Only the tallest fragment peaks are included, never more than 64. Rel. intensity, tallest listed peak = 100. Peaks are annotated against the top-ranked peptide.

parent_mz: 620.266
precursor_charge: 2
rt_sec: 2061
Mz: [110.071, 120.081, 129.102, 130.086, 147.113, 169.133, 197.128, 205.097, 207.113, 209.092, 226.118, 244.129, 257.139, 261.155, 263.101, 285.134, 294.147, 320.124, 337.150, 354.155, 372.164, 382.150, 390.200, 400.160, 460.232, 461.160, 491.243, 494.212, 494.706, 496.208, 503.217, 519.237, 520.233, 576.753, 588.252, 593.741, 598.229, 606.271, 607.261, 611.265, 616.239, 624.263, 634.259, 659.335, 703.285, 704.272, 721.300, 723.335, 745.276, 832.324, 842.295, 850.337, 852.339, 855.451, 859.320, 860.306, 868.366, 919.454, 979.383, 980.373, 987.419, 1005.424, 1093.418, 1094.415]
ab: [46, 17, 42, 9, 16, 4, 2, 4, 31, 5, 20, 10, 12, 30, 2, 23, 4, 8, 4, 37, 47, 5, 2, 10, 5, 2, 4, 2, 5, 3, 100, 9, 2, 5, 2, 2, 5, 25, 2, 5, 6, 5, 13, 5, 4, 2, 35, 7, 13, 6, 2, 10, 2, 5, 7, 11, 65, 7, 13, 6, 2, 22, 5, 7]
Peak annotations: y1 +K (147.113), y2 +N (261.155), y3 +E (390.200), y5 +SE (606.271), y7 +FD (868.366), y8 +H (1005.424), y8²⁺ (503.217), y9²⁺ +F (576.753), b3 +SFH (372.164), b4 +F (519.237), b5 +D (634.259), b6 +S (721.300), b7 +E (850.337), b8 +E (979.383), b9 +N (1093.418), y1-H2O (129.102), y1-NH3 (130.086), y2-NH3 (244.129), y5-H2O (588.252), y6-NH3 (704.272), y8-H2O (987.419), y8-H2O²⁺ (494.212), y8-NH3²⁺ (494.706), b3-H2O (354.155), b6-H2O (703.285), b7-H2O (832.324), a2 (207.113), a4 (491.243), precursor-H2O²⁺ (611.265), internal FH-CO (257.139), internal FD (263.101), internal FH (285.134), internal HFD (400.160), immonium H (110.071), immonium F (120.081)
Call: SFHFDSEENK [99%]
Mods: none; Formula: C54H74N14O20; Monoisotopic mass: 1238.5204 Da; Share of listed intensity explained: 80%; Source protein: Transmembrane 4 L6 family member 20 (TM4SF20, Q53R12); Taxon: Homo sapiens

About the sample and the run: Biological source: Homo sapiens. Frag. method: HCD.